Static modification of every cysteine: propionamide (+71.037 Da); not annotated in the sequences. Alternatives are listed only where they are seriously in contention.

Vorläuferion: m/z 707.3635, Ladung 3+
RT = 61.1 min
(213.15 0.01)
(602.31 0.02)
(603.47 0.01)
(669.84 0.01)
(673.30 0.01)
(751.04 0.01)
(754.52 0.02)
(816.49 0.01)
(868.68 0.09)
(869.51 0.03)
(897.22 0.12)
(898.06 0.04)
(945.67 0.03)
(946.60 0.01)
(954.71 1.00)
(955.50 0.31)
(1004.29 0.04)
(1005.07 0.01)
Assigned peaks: 602.31 [y6]; 868.68 [y16++]; 897.22 [y17++ +G]; 954.71 [y18++ +D]; 1004.29 [y19++ +V]; 213.15 [b2 +LV]; 945.67 [y18-H2O++]
Putative IDs: {"LVDGPMAMVFVKDDPVATSK": 0.90}
Calculated monoisotopic mass: 2119.0693 Da | Bonds covered: 5 of 19 | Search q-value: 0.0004 | Order not fixed by the main ion series: P5-D14, P15-K20

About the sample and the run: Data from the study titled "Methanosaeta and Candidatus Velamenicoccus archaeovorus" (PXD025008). The sample: run type: fraction series; organism: Methanosaeta and Candidatus Velamenicoccus archaeovorus (enrichment culture); material: cells; medium: methanogenic medium with limonene as carbon source; fraction: gel slice 10. The enzyme used for digestion was trypsin. Recorded with CID fragmentation (instrument: LTQ Orbitrap Velos). Fragments were measured at unit resolution, so match them within 0.5 m/z.